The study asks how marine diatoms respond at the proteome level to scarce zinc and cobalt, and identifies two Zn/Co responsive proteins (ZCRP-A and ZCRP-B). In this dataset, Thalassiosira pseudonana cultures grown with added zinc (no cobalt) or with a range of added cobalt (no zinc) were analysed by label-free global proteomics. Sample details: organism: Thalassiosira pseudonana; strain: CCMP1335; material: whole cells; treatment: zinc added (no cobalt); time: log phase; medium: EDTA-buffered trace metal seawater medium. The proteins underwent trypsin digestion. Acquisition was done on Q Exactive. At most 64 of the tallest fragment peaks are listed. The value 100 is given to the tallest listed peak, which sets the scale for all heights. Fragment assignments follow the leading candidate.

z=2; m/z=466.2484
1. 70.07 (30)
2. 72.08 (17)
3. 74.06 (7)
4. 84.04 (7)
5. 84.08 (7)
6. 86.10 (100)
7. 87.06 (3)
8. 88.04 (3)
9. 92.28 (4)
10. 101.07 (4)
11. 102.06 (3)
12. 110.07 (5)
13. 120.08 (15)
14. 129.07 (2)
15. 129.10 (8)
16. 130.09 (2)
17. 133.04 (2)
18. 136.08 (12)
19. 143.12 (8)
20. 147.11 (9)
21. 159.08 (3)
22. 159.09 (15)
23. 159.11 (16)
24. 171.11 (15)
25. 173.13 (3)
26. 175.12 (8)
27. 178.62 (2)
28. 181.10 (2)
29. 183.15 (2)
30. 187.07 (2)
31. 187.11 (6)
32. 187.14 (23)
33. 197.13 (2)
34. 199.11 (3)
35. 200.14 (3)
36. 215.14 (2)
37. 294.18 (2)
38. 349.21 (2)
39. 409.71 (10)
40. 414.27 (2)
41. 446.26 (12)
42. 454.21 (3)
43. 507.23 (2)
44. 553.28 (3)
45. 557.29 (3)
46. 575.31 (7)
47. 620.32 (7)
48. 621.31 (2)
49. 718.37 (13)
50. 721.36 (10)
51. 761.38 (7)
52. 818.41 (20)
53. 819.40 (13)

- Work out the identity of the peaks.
    70.07 imm P
  74.06 imm T
  84.04 imm E-18
  84.08 imm K-17
  86.10 imm L/I
  102.06 imm E
  129.10 y1-18
  130.09 y1-17
  143.12 a2
  147.11 y1
  159.09 imm W
  171.11 b2
  181.10 internal PT-18
  199.11 internal PT
  349.21 y3
  409.71 y7^2
  446.26 y4
  557.29 y5-18
  575.31 y5
  761.38 y6
  818.41 y7

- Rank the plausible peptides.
  * LGWEPTTK: very strong, 99%